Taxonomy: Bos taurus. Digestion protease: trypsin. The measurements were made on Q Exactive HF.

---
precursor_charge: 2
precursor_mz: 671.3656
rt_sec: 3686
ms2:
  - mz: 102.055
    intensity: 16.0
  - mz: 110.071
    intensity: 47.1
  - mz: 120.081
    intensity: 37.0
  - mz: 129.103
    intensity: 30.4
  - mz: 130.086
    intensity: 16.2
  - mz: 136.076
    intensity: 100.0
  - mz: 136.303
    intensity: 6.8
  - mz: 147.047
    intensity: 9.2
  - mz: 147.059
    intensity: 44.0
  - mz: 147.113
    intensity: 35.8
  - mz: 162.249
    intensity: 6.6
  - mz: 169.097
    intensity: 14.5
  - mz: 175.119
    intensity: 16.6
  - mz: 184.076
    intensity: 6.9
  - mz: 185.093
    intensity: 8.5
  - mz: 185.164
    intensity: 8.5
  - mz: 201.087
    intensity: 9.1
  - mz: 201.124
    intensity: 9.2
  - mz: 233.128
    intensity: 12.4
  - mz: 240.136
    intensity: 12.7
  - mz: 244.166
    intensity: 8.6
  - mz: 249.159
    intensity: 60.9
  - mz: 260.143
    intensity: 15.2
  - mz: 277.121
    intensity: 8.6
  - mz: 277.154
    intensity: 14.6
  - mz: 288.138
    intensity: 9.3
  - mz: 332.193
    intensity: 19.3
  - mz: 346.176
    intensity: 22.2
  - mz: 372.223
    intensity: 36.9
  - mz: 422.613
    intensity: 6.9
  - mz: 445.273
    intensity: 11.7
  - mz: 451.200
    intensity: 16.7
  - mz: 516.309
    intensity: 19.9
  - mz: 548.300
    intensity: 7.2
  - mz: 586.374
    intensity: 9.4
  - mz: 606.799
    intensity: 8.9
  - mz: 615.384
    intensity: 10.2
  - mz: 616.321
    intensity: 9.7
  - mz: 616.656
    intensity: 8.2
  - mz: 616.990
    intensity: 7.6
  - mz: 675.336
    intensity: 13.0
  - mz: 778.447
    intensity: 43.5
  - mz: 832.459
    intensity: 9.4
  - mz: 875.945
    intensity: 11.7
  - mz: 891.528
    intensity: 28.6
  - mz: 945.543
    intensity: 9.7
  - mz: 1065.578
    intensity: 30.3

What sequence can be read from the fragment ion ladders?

Precursor: m/z 671.3656; charge: 2+; neutral mass: 1340.717 Da.

y series from the C-terminal end, starting value H2O + H+ (19.018):
y1 147.113: +128.095 = K
y3 332.193: +185.080 = tentatively A + N, or G + Q, order unknown
y4 445.273: +113.080 = L/I
y5 516.309: +71.036 = A
y6 615.384: +99.075 = V
y7 778.447: +163.063 = Y
y8 891.528: +113.081 = L/I
y9 1065.578: +174.050 = C(+71.04)
The last y ion falls 276.15 short of MH+, which corresponds to tentatively L/I + Y, order unknown

Start at 1.007 (a proton) and follow the b series from the N-terminus:
b2 277.154: +276.147 = tentatively L/I + Y, order unknown
b3 451.200: +174.046 = C(+71.04)

Together the steps give [gap 276.147]C[Propionamide]LYVAL[gap 185.080]K, with each open stretch written as its mass. I and L are not distinguished.

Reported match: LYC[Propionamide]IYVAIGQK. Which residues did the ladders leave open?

- LY: calculated 276.147, observed 276.147
- GQ: calculated 185.080, observed 185.080
Total: 1340.716 Da calculated, 1340.717 Da from the precursor.

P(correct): 99%
Assigned peaks: 136.076: imm. Y; 249.159: a2; 778.447: y7; 147.113: y1; 129.103: y1-H2O; 1065.578: y9; 891.528: y8; 516.309: y5; 332.193: y3; 451.200: b3; 130.086: y1-NH3; 260.143: internal C[Propionamide]I-CO; 277.154: b2; 445.273: y4; 615.384: y6; 288.138: internal C[Propionamide]I